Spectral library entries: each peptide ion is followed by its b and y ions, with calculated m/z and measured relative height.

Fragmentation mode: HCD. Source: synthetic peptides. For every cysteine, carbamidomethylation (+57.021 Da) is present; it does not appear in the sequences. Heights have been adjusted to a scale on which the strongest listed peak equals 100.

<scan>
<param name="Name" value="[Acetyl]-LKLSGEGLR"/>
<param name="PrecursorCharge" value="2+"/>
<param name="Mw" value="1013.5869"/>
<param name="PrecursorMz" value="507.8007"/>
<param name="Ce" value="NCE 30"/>
<mass_to_charge>175.119 284.197 345.224 397.281 430.253 474.267 484.313 531.289 618.321 731.405 859.500</mass_to_charge>
<ab>8 12 9 26 76 3 6 26 100 74 6</ab>
<assignment>"y1" "b2" "y3" "b3" "y8 2+" "y4" "b4" "y5" "y6" "y7" "y8"</assignment>
</scan>

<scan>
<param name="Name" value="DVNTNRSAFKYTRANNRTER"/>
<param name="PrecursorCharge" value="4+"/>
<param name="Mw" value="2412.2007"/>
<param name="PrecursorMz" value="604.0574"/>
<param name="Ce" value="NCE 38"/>
<mass_to_charge>175.119 215.103 329.146 405.209 427.553 430.720 519.274 542.278 571.964 640.826 662.012 670.340 675.353 695.695 699.344 704.874 733.709 747.037 778.408 858.406 1005.475</mass_to_charge>
<ab>100 38 15 15 8 15 15 15 23 23 8 8 15 15 8 8 85 23 8 15 8</ab>
<assignment>"y1" "b2" "b3" "y3" "y10 3+" "y7 2+" "y12 3+" "b14 3+" "y14 3+" "y10 2+" "y16 3+" "b17 3+" "y5" "y17 3+" "b12 2+" "y11 2+" "y18 3+" "b19 3+" "y12 2+" "b8" "b9"</assignment>
</scan>

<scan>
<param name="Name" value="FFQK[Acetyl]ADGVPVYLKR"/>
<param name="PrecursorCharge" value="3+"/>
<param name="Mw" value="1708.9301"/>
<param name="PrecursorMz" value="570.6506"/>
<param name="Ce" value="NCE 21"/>
<mass_to_charge>175.119 295.144 388.245 418.701 423.203 466.290 468.235 523.803 559.322 579.361 593.308 644.375 664.345 678.430 708.404 775.482 779.372 781.938 836.394 935.462</mass_to_charge>
<ab>2 16 100 7 8 8 2 16 28 9 8 35 4 3 88 59 3 14 25 23</ab>
<assignment>"y1" "b2" "y6 2+" "b7 2+" "b3" "y8 2+" "b8 2+" "y9 2+" "y10 2+" "y4" "b4" "y11 2+" "b5" "y5" "y12 2+" "y6" "b6" "y13 2+" "b7" "b8"</assignment>
</scan>

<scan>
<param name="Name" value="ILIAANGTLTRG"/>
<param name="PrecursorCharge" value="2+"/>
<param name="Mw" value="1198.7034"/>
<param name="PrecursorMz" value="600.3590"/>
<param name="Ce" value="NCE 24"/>
<mass_to_charge>227.175 232.140 333.188 340.259 411.297 430.733 446.272 482.334 487.275 543.817 547.320 562.843 596.377 604.341 718.384 789.421 860.458 973.543 1086.627</mass_to_charge>
<ab>100 4 8 30 16 2 6 9 52 9 6 6 5 24 38 49 80 69 4</ab>
<assignment>"b2" "y2" "y3" "b3" "b4" "y9 2+" "y4" "b5" "y10 2+" "y11 2+" "y5" "b11 2+" "b6" "y6" "y7" "y8" "y9" "y10" "y11"</assignment>
</scan>

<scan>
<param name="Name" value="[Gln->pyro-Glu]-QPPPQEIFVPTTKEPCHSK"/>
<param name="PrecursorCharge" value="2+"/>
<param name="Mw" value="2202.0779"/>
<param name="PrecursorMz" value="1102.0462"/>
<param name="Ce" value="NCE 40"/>
<mass_to_charge>147.113 209.092 234.145 306.145 371.204 531.256 628.287 660.299 757.330 773.383 885.425 986.472 1087.520 1184.573 1283.641 1430.710</mass_to_charge>
<ab>3 66 5 26 38 26 100 58 13 5 8 7 4 41 7 5</ab>
<assignment>"y1" "b2" "y2" "b3" "y3" "b5" "y5" "b6" "y6" "b7" "y7" "y8" "y9" "y10" "y11" "y12"</assignment>
</scan>